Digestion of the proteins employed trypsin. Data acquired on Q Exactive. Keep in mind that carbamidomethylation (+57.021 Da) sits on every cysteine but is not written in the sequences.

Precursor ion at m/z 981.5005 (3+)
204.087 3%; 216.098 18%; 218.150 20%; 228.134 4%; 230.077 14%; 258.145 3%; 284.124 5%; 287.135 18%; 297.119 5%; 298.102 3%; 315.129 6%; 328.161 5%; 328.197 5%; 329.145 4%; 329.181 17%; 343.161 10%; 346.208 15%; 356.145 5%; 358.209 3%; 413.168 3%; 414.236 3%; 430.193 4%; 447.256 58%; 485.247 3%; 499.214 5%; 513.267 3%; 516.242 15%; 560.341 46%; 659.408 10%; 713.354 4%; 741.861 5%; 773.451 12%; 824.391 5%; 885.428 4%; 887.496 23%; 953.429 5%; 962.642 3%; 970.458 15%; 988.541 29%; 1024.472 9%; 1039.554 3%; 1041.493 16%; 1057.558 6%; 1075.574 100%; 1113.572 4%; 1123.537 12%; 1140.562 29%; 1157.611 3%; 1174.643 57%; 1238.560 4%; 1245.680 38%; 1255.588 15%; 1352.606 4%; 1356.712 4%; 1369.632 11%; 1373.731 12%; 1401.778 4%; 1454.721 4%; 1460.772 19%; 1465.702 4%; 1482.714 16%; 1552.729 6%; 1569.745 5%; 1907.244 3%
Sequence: QADLERQEAVDNLSQAVSTNNVLTQAK
Probability correct: 99%
Modified residues: none
Monoisotopic mass: 2941.4741 Da
Matched intensity: 92%
Observed mass: 2941.480 Da
Annotated peaks: 216.098 (int. SQ), 218.150 (y2), 228.134 (int. NL), 230.077 (int. DN), 258.145 (int. AVS), 287.135 (a3), 297.119 (b3-H2O), 298.102 (b3-NH3), 315.129 (b3), 328.161 (int. NNV), 328.197 (y3-H2O), 329.145 (int. QEA), 329.181 (y3-NH3), 343.161 (int. DNL), 346.208 (y3), 414.236 (int. LTQA), 430.193 (int. DNLS), 447.256 (y4), 485.247 (int. RQEA), 560.341 (y5), 659.408 (y6), 713.354 (b6), 741.861 (b13²⁺), 773.451 (y7), 824.391 (b7-NH3), 887.496 (y8), 953.429 (b8-NH3), 970.458 (b8), 988.541 (y9), 1024.472 (b9-NH3), 1041.493 (b9), 1057.558 (y10-H2O), 1075.574 (y10), 1123.537 (b10-NH3), 1140.562 (b10), 1157.611 (y11-NH3), 1174.643 (y11), 1238.560 (b11-NH3), 1245.680 (y12), 1255.588 (b11), 1352.606 (b12-NH3), 1356.712 (y13-NH3), 1369.632 (b12), 1373.731 (y13), 1454.721 (a13), 1460.772 (y14), 1465.702 (b13-NH3), 1482.714 (b13), 1552.729 (b14-NH3), 1569.745 (b14)